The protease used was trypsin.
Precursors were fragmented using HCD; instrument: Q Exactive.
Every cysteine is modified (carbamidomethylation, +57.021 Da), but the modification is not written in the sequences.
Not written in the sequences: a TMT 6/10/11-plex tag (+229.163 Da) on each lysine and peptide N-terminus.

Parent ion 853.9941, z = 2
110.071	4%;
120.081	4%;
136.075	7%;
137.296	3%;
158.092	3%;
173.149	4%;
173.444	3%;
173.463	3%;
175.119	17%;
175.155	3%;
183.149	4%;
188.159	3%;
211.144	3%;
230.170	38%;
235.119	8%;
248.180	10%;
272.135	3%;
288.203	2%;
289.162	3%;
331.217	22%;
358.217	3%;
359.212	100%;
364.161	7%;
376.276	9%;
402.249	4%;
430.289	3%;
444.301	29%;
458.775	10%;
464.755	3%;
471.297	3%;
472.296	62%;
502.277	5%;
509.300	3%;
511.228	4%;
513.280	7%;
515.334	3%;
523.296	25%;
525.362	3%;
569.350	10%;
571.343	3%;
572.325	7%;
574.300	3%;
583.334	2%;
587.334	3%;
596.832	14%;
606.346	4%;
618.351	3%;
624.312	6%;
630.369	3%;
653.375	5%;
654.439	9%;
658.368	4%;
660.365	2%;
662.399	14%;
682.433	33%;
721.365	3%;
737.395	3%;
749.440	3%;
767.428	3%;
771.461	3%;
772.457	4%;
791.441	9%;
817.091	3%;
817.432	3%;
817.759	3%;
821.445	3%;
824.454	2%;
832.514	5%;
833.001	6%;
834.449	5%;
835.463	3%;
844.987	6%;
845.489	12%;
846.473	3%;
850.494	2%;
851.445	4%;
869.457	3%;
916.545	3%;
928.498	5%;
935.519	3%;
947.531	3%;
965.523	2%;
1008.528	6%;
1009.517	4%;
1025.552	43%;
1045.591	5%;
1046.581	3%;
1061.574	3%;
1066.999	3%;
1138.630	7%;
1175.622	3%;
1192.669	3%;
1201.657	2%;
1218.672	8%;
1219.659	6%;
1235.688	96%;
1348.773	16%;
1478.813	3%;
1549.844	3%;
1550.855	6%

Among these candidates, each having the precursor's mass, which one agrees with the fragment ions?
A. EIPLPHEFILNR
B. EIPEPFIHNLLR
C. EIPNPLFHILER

Which one? A, EIPLPHEFILNR. The b and y ions that match come to 25 for A, 12 for B and 8 for C.

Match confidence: high
Identified fragments:
175.12 → y1
289.16 → y2
402.25 → y3
515.33 → y4
662.40 → y5
791.44 → y6
928.50 → y7
464.76 → y7 2+
1025.55 → y8
513.28 → y8 2+
1138.63 → y9
1235.69 → y10
618.35 → y10 2+
1348.77 → y11
359.21 → b1
472.30 → b2
569.35 → b3
682.43 → b4
916.55 → b6
458.78 → b6 2+
1045.59 → b7
523.30 → b7 2+
1192.67 → b8
596.83 → b8 2+
653.38 → b9 2+
158.09 → y1-NH3
272.14 → y2-NH3
1008.53 → y8-NH3
1218.67 → y10-NH3
331.22 → a1
444.30 → a2
654.44 → a4
844.99 → p-H2O 2+
183.15 → int. IP-CO
211.14 → int. IP
235.12 → int. PH
364.16 → int. PHE
511.23 → int. PHEF
574.30 → int. PLPHE
624.31 → int. PHEFI
721.37 → int. PLPHEF
737.40 → int. PHEFIL
110.07 → Imm-H
120.08 → Imm-F
230.17 → intact tag